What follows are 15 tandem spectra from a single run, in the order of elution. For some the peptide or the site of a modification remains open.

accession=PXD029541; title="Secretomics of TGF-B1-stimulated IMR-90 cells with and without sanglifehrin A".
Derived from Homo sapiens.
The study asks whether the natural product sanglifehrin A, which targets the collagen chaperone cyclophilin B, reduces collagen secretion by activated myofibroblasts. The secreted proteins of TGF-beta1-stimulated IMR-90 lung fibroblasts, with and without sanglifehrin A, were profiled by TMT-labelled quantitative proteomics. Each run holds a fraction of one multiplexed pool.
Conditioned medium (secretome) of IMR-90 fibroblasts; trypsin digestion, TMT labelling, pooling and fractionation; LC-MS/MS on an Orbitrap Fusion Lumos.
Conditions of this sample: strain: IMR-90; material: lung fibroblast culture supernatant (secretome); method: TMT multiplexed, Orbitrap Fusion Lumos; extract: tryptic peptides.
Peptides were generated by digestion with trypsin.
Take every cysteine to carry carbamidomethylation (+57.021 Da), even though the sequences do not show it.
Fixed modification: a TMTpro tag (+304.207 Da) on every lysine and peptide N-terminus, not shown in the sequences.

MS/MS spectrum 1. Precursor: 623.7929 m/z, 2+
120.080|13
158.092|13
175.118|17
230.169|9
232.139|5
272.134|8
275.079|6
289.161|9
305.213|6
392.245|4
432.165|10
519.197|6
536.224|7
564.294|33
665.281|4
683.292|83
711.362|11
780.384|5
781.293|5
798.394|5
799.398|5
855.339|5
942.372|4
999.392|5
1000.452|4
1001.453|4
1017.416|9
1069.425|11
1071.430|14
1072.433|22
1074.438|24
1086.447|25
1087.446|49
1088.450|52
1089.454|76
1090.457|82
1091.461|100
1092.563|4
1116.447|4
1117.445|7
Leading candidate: SGDFSCGGR
Reliability: 0.99
Ions assigned:
120.080|13 = imm F
158.092|13 = y1-NH3
175.118|17 = y1
230.169|9 = ?
232.139|5 = y2
272.134|8 = y3-NH3
275.079|6 = CGG internal
289.161|9 = y3
305.213|6 = tag ion
392.245|4 = b1
432.165|10 = y4-NH3
519.197|6 = y5-NH3
536.224|7 = y5
564.294|33 = b3
665.281|4 = y6-H2O
683.292|83 = y6
711.362|11 = b4
780.384|5 = b5-H2O
781.293|5 = y7-NH3
798.394|5 = b5
799.398|5 = ?
855.339|5 = y8
942.372|4 = ?
999.392|5 = ?
1000.452|4 = ?
1001.453|4 = ?
1017.416|9 = ?
1069.425|11 = ?
1071.430|14 = ?
1072.433|22 = ?
1074.438|24 = ?
1086.447|25 = ?
1087.446|49 = ?
1088.450|52 = ?
1089.454|76 = ?
1090.457|82 = ?
1091.461|100 = ?
1092.563|4 = ?
1116.447|4 = ?
1117.445|7 = ?

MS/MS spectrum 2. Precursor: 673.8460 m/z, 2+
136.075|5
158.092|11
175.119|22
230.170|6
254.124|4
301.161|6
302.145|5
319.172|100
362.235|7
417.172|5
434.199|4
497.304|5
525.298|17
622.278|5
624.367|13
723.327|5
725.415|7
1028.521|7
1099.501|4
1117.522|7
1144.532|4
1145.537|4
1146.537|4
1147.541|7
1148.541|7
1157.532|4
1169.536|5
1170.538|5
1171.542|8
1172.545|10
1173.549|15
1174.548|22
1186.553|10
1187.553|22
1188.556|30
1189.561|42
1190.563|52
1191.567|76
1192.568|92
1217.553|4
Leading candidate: GYVTSTDGSR
Reliability: 0.99
Ions assigned:
136.075|5 = imm Y
158.092|11 = y1-NH3
175.119|22 = y1
230.170|6 = ?
254.124|4 = ?
301.161|6 = y3-H2O
302.145|5 = y3-NH3
319.172|100 = y3
362.235|7 = b1
417.172|5 = y4-NH3
434.199|4 = y4
497.304|5 = a2
525.298|17 = b2
622.278|5 = y6
624.367|13 = b3
723.327|5 = y7
725.415|7 = b4
1028.521|7 = b7
1099.501|4 = ?
1117.522|7 = ?
1144.532|4 = ?
1145.537|4 = ?
1146.537|4 = ?
1147.541|7 = ?
1148.541|7 = ?
1157.532|4 = ?
1169.536|5 = ?
1170.538|5 = ?
1171.542|8 = ?
1172.545|10 = ?
1173.549|15 = ?
1174.548|22 = ?
1186.553|10 = ?
1187.553|22 = ?
1188.556|30 = ?
1189.561|42 = ?
1190.563|52 = ?
1191.567|76 = ?
1192.568|92 = ?
1217.553|4 = ?

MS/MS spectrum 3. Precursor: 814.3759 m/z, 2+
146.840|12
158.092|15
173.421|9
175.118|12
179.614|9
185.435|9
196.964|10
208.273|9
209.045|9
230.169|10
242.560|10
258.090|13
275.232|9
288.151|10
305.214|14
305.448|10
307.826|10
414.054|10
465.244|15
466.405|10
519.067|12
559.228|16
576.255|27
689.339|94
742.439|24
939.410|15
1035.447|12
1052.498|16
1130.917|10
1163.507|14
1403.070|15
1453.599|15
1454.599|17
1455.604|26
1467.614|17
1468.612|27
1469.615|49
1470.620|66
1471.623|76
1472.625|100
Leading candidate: CQGSSDLPCSGR
Reliability: 0.90
Ions assigned:
146.840|12 = ?
158.092|15 = y1-NH3
173.421|9 = ?
175.118|12 = y1
179.614|9 = ?
185.435|9 = ?
196.964|10 = ?
208.273|9 = ?
209.045|9 = ?
230.169|10 = ?
242.560|10 = ?
258.090|13 = ?
275.232|9 = ?
288.151|10 = ?
305.214|14 = tag ion
305.448|10 = ?
307.826|10 = ?
414.054|10 = ?
465.244|15 = b1
466.405|10 = ?
519.067|12 = ?
559.228|16 = y5-NH3
576.255|27 = y5
689.339|94 = y6
742.439|24 = ?
939.410|15 = b6
1035.447|12 = y10
1052.498|16 = b7
1130.917|10 = ?
1163.507|14 = y11
1403.070|15 = ?
1453.599|15 = ?
1454.599|17 = ?
1455.604|26 = ?
1467.614|17 = ?
1468.612|27 = ?
1469.615|49 = ?
1470.620|66 = ?
1471.623|76 = ?
1472.625|100 = ?

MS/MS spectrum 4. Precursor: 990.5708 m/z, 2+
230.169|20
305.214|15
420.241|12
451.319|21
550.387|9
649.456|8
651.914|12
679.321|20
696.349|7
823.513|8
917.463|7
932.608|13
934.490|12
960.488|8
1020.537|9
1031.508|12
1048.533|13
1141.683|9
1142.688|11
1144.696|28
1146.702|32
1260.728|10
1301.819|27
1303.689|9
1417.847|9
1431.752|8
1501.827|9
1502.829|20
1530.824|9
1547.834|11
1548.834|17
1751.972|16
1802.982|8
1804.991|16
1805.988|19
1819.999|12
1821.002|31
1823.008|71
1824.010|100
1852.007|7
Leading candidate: SGDDVRNPSVVVK
Reliability: 0.99
Ions assigned:
230.169|20 = ?
305.214|15 = tag ion
420.241|12 = ?
451.319|21 = y1
550.387|9 = y2
649.456|8 = y3
651.914|12 = ?
679.321|20 = b4
696.349|7 = ?
823.513|8 = ?
917.463|7 = b6-NH3
932.608|13 = y6
934.490|12 = b6
960.488|8 = ?
1020.537|9 = a7
1031.508|12 = b7-NH3
1048.533|13 = b7
1141.683|9 = ?
1142.688|11 = ?
1144.696|28 = ?
1146.702|32 = ?
1260.728|10 = ?
1301.819|27 = y9
1303.689|9 = ?
1417.847|9 = ?
1431.752|8 = ?
1501.827|9 = ?
1502.829|20 = ?
1530.824|9 = ?
1547.834|11 = ?
1548.834|17 = ?
1751.972|16 = ?
1802.982|8 = ?
1804.991|16 = ?
1805.988|19 = ?
1819.999|12 = ?
1821.002|31 = ?
1823.008|71 = ?
1824.010|100 = ?
1852.007|7 = ?

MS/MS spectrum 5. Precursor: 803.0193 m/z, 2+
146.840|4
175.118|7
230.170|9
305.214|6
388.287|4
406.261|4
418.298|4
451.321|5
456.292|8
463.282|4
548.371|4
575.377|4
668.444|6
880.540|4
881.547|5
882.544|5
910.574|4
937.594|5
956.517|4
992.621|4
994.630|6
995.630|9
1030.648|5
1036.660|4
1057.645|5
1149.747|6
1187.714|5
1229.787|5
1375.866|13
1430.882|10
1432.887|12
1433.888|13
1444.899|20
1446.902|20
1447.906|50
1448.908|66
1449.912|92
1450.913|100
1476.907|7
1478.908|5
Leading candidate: AKEVLPAIR
Reliability: 0.90
Ions assigned:
146.840|4 = ?
175.118|7 = y1
230.170|9 = ?
305.214|6 = tag ion
388.287|4 = ?
406.261|4 = ?
418.298|4 = ?
451.321|5 = ?
456.292|8 = y4
463.282|4 = ?
548.371|4 = ?
575.377|4 = b5(2+)
668.444|6 = y6
880.540|4 = ?
881.547|5 = ?
882.544|5 = ?
910.574|4 = ?
937.594|5 = b3
956.517|4 = ?
992.621|4 = ?
994.630|6 = ?
995.630|9 = ?
1030.648|5 = ?
1036.660|4 = b4
1057.645|5 = ?
1149.747|6 = b5
1187.714|5 = ?
1229.787|5 = y8
1375.866|13 = ?
1430.882|10 = ?
1432.887|12 = ?
1433.888|13 = ?
1444.899|20 = ?
1446.902|20 = ?
1447.906|50 = ?
1448.908|66 = ?
1449.912|92 = ?
1450.913|100 = ?
1476.907|7 = ?
1478.908|5 = ?

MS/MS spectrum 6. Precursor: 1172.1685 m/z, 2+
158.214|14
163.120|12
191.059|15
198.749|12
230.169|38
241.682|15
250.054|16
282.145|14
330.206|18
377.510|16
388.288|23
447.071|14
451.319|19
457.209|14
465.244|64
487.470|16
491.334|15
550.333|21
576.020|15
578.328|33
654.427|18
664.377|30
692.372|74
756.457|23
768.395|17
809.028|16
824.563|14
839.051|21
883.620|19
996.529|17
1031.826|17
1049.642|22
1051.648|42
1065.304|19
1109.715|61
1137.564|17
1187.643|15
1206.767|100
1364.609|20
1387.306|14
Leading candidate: CLNPSFNPPEKK
Reliability: 0.99
Ions assigned:
158.214|14 = ?
163.120|12 = ?
191.059|15 = ?
198.749|12 = ?
230.169|38 = ?
241.682|15 = ?
250.054|16 = ?
282.145|14 = ?
330.206|18 = ?
377.510|16 = ?
388.288|23 = ?
447.071|14 = ?
451.319|19 = y1
457.209|14 = ?
465.244|64 = b1
487.470|16 = ?
491.334|15 = ?
550.333|21 = a2
576.020|15 = ?
578.328|33 = b2
654.427|18 = ?
664.377|30 = a3
692.372|74 = b3
756.457|23 = PPEK internal
768.395|17 = ?
809.028|16 = ?
824.563|14 = ?
839.051|21 = ?
883.620|19 = y2
996.529|17 = ?
1031.826|17 = ?
1049.642|22 = ?
1051.648|42 = ?
1065.304|19 = ?
1109.715|61 = y4
1137.564|17 = b7
1187.643|15 = ?
1206.767|100 = y5
1364.609|20 = ?
1387.306|14 = ?

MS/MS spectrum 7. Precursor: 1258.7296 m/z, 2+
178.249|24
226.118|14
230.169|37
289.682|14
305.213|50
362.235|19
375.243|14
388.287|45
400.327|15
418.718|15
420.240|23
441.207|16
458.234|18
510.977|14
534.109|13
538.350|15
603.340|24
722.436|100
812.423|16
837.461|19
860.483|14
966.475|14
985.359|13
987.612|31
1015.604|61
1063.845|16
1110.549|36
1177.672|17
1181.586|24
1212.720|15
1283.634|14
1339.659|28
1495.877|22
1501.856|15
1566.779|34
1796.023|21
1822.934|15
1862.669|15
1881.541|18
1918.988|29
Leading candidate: DYKPQVGVIADPSSK
Reliability: 0.99
Ions assigned:
178.249|24 = ?
226.118|14 = ?
230.169|37 = ?
289.682|14 = ?
305.213|50 = tag ion
362.235|19 = ?
375.243|14 = ?
388.287|45 = ?
400.327|15 = ?
418.718|15 = ?
420.240|23 = b1
441.207|16 = ?
458.234|18 = ?
510.977|14 = ?
534.109|13 = ?
538.350|15 = y2
603.340|24 = ?
722.436|100 = y4
812.423|16 = ?
837.461|19 = y5
860.483|14 = ?
966.475|14 = ?
985.359|13 = ?
987.612|31 = a3
1015.604|61 = b3
1063.845|16 = ?
1110.549|36 = ?
1177.672|17 = y9
1181.586|24 = ?
1212.720|15 = ?
1283.634|14 = ?
1339.659|28 = ?
1495.877|22 = b8
1501.856|15 = y12
1566.779|34 = ?
1796.023|21 = ?
1822.934|15 = ?
1862.669|15 = ?
1881.541|18 = ?
1918.988|29 = ?

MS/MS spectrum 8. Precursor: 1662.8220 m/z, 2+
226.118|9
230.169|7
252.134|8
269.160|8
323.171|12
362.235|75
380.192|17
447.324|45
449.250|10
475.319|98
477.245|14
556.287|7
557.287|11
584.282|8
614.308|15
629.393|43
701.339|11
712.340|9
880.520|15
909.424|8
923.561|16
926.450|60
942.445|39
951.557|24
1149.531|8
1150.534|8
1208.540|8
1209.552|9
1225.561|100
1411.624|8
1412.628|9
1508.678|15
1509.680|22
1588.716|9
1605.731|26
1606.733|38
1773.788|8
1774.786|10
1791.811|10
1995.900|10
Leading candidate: GLPGPPGAPGPQGFQGPPGEP[Oxidation]GEPGASGPMGPR
Reliability: 0.80
Alternatives: GLPGPPGAPGPQGFQGPPGEPGEP[Oxidation]GASGPMGPR [0.10]
Ions assigned, taking the likeliest candidate:
226.118|9 = PQ internal
230.169|7 = ?
252.134|8 = PGP internal
269.160|8 = ?
323.171|12 = PPGA internal
362.235|75 = b1
380.192|17 = PGPQ internal
447.324|45 = a2
449.250|10 = ?
475.319|98 = b2
477.245|14 = PGPPGA internal
556.287|7 = ?
557.287|11 = y5
584.282|8 = PGPQGF internal
614.308|15 = y6
629.393|43 = b4
701.339|11 = y7
712.340|9 = ?
880.520|15 = b7
909.424|8 = y10-NH3
923.561|16 = a8
926.450|60 = y10
942.445|39 = ?
951.557|24 = b8
1149.531|8 = ?
1150.534|8 = ?
1208.540|8 = y13-NH3
1209.552|9 = y13-NH3 isotope
1225.561|100 = y13
1411.624|8 = y15
1412.628|9 = y15 isotope
1508.678|15 = y16
1509.680|22 = y16 isotope
1588.716|9 = y17-NH3
1605.731|26 = y17
1606.733|38 = y17 isotope
1773.788|8 = y19-NH3
1774.786|10 = y19-NH3 isotope
1791.811|10 = ?
1995.900|10 = ?

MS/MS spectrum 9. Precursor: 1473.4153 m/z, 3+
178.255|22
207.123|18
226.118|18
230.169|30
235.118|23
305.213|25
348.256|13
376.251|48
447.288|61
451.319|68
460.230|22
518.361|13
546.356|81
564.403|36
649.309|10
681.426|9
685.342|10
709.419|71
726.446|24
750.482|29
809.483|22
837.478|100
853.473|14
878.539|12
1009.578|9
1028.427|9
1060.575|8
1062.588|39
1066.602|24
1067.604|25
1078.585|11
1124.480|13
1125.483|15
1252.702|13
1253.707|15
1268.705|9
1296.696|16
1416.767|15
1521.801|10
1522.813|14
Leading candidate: AAVYQPQPHPQPPPYGH[Oxidation]CVTDSGVVYSVGMQWLK
Reliability: 0.45
Alternatives: AAVYQPQPHPQPPPYGHCVTDSGVVYSVGM[Oxidation]QWLK [0.15]; AAVYQPQPHPQP[Oxidation]PPYGHCVTDSGVVYSVGMQWLK [0.10]; AAVYQPQPHPQPP[Oxidation]PYGHCVTDSGVVYSVGMQWLK [0.10]
Ions assigned, taking the likeliest candidate:
178.255|22 = ?
207.123|18 = PH-CO internal
226.118|18 = QP internal
230.169|30 = ?
235.118|23 = PH internal
305.213|25 = tag ion
348.256|13 = a1
376.251|48 = b1
447.288|61 = b2
451.319|68 = y1
460.230|22 = PQPH internal
518.361|13 = a3
546.356|81 = b3
564.403|36 = y2
649.309|10 = ?
681.426|9 = a4
685.342|10 = PQPHPQ internal
709.419|71 = b4
726.446|24 = ?
750.482|29 = y3
809.483|22 = a5
837.478|100 = b5
853.473|14 = ?
878.539|12 = y4
1009.578|9 = y5
1028.427|9 = ?
1060.575|8 = ?
1062.588|39 = b7
1066.602|24 = y6
1067.604|25 = y6 isotope
1078.585|11 = ?
1124.480|13 = ?
1125.483|15 = ?
1252.702|13 = y8
1253.707|15 = y8 isotope
1268.705|9 = a9
1296.696|16 = b9
1416.767|15 = ?
1521.801|10 = b11
1522.813|14 = b11 isotope

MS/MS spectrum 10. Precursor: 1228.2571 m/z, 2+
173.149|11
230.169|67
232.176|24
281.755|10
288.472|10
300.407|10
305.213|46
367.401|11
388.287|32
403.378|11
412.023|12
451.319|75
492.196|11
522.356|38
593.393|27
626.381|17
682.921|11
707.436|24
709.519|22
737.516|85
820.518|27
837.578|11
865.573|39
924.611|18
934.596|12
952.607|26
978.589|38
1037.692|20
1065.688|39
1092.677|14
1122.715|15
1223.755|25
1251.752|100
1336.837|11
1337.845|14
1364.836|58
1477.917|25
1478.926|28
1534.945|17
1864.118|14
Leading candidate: KQSLGELIGTLNAAK
Reliability: 0.99
Ions assigned:
173.149|11 = ?
230.169|67 = ?
232.176|24 = ?
281.755|10 = ?
288.472|10 = ?
300.407|10 = ?
305.213|46 = tag ion
367.401|11 = ?
388.287|32 = ?
403.378|11 = ?
412.023|12 = ?
451.319|75 = y1
492.196|11 = ?
522.356|38 = y2
593.393|27 = y3
626.381|17 = ?
682.921|11 = b7(2+)
707.436|24 = y4
709.519|22 = a1
737.516|85 = b1
820.518|27 = y5
837.578|11 = a2
865.573|39 = b2
924.611|18 = a3
934.596|12 = b3-H2O
952.607|26 = b3
978.589|38 = y7
1037.692|20 = a4
1065.688|39 = b4
1092.677|14 = ?
1122.715|15 = b5
1223.755|25 = a6
1251.752|100 = b6
1336.837|11 = a7
1337.845|14 = a7 isotope
1364.836|58 = b7
1477.917|25 = b8
1478.926|28 = b8 isotope
1534.945|17 = b9
1864.118|14 = ?

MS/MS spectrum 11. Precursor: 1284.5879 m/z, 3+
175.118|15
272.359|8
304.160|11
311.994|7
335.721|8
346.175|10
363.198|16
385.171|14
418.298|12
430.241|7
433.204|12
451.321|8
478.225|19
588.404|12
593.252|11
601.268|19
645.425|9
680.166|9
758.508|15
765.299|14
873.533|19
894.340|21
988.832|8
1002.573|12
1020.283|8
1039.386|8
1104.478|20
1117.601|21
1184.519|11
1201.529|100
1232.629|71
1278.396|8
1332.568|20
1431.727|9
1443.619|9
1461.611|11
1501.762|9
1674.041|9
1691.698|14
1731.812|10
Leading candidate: LGLGIDEDDPTADDTSAAVTEEMPPLEGDDDTSR
Reliability: 0.99
Ions assigned:
175.118|15 = y1
272.359|8 = ?
304.160|11 = ?
311.994|7 = ?
335.721|8 = ?
346.175|10 = y3-NH3
363.198|16 = y3
385.171|14 = DPTA internal
418.298|12 = b1
430.241|7 = ?
433.204|12 = ?
451.321|8 = ?
478.225|19 = y4
588.404|12 = b3
593.252|11 = y5
601.268|19 = y11(2+)
645.425|9 = b4
680.166|9 = ?
758.508|15 = b5
765.299|14 = y7
873.533|19 = b6
894.340|21 = y8
988.832|8 = ?
1002.573|12 = b7
1020.283|8 = ?
1039.386|8 = ?
1104.478|20 = y10
1117.601|21 = b8
1184.519|11 = ?
1201.529|100 = y11
1232.629|71 = b9
1278.396|8 = ?
1332.568|20 = y12
1431.727|9 = ?
1443.619|9 = ?
1461.611|11 = y13
1501.762|9 = b12
1674.041|9 = ?
1691.698|14 = y15
1731.812|10 = b14

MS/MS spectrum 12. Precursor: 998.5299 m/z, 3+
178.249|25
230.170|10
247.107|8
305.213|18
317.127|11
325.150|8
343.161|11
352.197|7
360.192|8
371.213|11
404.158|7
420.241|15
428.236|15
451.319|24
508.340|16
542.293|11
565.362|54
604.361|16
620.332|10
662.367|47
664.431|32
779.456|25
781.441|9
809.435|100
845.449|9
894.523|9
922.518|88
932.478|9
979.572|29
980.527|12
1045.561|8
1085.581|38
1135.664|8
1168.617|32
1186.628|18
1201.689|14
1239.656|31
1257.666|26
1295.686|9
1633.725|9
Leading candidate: DIEFIYTAPSSAVCGVSLDVGGK
Reliability: 0.99
Ions assigned:
178.249|25 = ?
230.170|10 = ?
247.107|8 = ?
305.213|18 = tag ion
317.127|11 = VCG internal
325.150|8 = ?
343.161|11 = APSS internal
352.197|7 = ?
360.192|8 = ?
371.213|11 = ?
404.158|7 = CGVS internal
420.241|15 = b1
428.236|15 = ?
451.319|24 = y1
508.340|16 = y2
542.293|11 = ?
565.362|54 = y3
604.361|16 = ?
620.332|10 = ?
662.367|47 = b3
664.431|32 = y4
779.456|25 = y5
781.441|9 = a4
809.435|100 = b4
845.449|9 = ?
894.523|9 = a5
922.518|88 = b5
932.478|9 = ?
979.572|29 = y7
980.527|12 = ?
1045.561|8 = ?
1085.581|38 = b6
1135.664|8 = y9
1168.617|32 = b7-H2O
1186.628|18 = b7
1201.689|14 = ?
1239.656|31 = b8-H2O
1257.666|26 = b8
1295.686|9 = y10
1633.725|9 = ?

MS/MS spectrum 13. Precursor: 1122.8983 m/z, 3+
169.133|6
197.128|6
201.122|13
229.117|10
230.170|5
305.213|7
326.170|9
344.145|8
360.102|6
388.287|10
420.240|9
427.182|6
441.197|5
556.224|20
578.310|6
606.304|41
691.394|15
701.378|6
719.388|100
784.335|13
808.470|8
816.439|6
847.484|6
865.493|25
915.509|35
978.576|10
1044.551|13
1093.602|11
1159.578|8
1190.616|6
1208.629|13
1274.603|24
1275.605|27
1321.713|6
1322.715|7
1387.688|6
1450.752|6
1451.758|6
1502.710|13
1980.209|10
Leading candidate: DGELPVEDDIDLSDVELDDLGKDEL
Reliability: 0.99
Ions assigned:
169.133|6 = PV-CO internal
197.128|6 = PV internal
201.122|13 = LS internal
229.117|10 = VE internal
230.170|5 = ?
305.213|7 = tag ion
326.170|9 = PVE internal
344.145|8 = VED internal
360.102|6 = EDD internal
388.287|10 = ?
420.240|9 = b1
427.182|6 = ?
441.197|5 = PVED internal
556.224|20 = PVEDD internal
578.310|6 = a3
606.304|41 = b3
691.394|15 = a4
701.378|6 = b4-H2O
719.388|100 = b4
784.335|13 = ?
808.470|8 = y4
816.439|6 = b5
847.484|6 = y5-H2O
865.493|25 = y5
915.509|35 = b6
978.576|10 = y6
1044.551|13 = b7
1093.602|11 = y7
1159.578|8 = b8
1190.616|6 = y8-H2O
1208.629|13 = y8
1274.603|24 = b9
1275.605|27 = b9 isotope
1321.713|6 = y9
1322.715|7 = y9 isotope
1387.688|6 = b10
1450.752|6 = y10
1451.758|6 = y10 isotope
1502.710|13 = b11
1980.209|10 = ?

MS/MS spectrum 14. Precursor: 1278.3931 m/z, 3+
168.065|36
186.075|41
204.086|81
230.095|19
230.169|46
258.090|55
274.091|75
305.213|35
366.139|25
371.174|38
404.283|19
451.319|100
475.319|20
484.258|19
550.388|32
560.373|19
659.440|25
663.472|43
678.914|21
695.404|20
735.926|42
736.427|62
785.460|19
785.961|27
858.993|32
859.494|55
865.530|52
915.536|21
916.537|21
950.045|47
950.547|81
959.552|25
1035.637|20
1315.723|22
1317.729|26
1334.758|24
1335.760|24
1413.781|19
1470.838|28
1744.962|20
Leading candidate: GLYGIKDDVFLSVPCILGQNGISDLVK
Reliability: 0.90
Ions assigned:
168.065|36 = ?
186.075|41 = ?
204.086|81 = ?
230.095|19 = PC-CO internal
230.169|46 = ?
258.090|55 = PC internal
274.091|75 = ?
305.213|35 = tag ion
366.139|25 = ?
371.174|38 = PCI internal
404.283|19 = ?
451.319|100 = y1
475.319|20 = b2
484.258|19 = PCIL internal
550.388|32 = y2
560.373|19 = ?
659.440|25 = ?
663.472|43 = y3
678.914|21 = ?
695.404|20 = b4
735.926|42 = b8(2+)
736.427|62 = b8(2+) isotope
785.460|19 = b9(2+)
785.961|27 = b9(2+) isotope
858.993|32 = b10(2+)
859.494|55 = b10(2+) isotope
865.530|52 = y5
915.536|21 = b11(2+)
916.537|21 = ?
950.045|47 = b12-H2O(2+)
950.547|81 = b12-H2O(2+) isotope
959.552|25 = ?
1035.637|20 = y7
1315.723|22 = ?
1317.729|26 = y10-NH3
1334.758|24 = y10
1335.760|24 = y10 isotope
1413.781|19 = ?
1470.838|28 = b8
1744.962|20 = ?

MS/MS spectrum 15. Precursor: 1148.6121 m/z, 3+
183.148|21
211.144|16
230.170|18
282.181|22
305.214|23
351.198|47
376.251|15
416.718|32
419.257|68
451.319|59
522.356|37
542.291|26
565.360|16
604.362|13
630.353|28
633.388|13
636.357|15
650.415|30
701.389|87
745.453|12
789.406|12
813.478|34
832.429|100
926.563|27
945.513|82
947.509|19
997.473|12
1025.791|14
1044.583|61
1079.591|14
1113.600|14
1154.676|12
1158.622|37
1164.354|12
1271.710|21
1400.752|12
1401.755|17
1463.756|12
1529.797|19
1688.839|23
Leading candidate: NPNAMLVNLEEPLASTYQDILYQAK
Reliability: 0.99
Ions assigned:
183.148|21 = PL-CO internal
211.144|16 = PL internal
230.170|18 = ?
282.181|22 = PLA internal
305.214|23 = tag ion
351.198|47 = ?
376.251|15 = ?
416.718|32 = ?
419.257|68 = b1
451.319|59 = y1
522.356|37 = y2
542.291|26 = ?
565.360|16 = ?
604.362|13 = ?
630.353|28 = b3
633.388|13 = y3-NH3
636.357|15 = ?
650.415|30 = y3
701.389|87 = b4
745.453|12 = ?
789.406|12 = ?
813.478|34 = y4
832.429|100 = b5
926.563|27 = y5
945.513|82 = b6
947.509|19 = ?
997.473|12 = ?
1025.791|14 = ?
1044.583|61 = b7
1079.591|14 = ?
1113.600|14 = ?
1154.676|12 = y7
1158.622|37 = b8
1164.354|12 = ?
1271.710|21 = b9
1400.752|12 = b10
1401.755|17 = b10 isotope
1463.756|12 = ?
1529.797|19 = b11
1688.839|23 = ?